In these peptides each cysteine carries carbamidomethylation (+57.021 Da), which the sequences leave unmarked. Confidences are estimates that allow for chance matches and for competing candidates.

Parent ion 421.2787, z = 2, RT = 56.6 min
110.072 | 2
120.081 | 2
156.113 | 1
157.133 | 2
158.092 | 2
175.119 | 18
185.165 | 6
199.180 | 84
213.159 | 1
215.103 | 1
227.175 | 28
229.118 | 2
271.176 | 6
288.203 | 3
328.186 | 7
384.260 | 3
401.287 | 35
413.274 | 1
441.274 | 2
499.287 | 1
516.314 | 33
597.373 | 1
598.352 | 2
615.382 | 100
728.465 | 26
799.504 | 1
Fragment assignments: 158.092 [y1-NH3+], 175.119 [y1+], 185.165 [internal LV-CO], 199.180 [a2+], 213.159 [internal LV], 215.103 [internal VD], 227.175 [b2+], 229.118 [internal DL], 271.176 [y2-NH3+], 288.203 [y2+], 328.186 [internal LVD], 384.260 [y3-NH3+], 401.287 [y3+], 413.274 [a4+], 441.274 [b4+], 499.287 [y4-NH3+], 516.314 [y4+], 597.373 [y5-H2O+], 598.352 [y5-NH3+], 615.382 [y5+], 728.465 [y6+]
Matches:
  LLVDLIR - 95%
Chemical formula: C39H72N10O10 | Calculated monoisotopic mass: 840.5433 Da | Backbone bonds with an ion: 6 of 6 | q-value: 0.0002 | Observed mass: 840.543 Da | Stretches of unproven order: none

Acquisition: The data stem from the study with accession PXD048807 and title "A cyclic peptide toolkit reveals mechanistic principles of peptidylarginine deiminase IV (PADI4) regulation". Species: Mus musculus. Digestion protease: trypsin. The peptide ions were fragmented by HCD; the mass spectrometer was Q Exactive.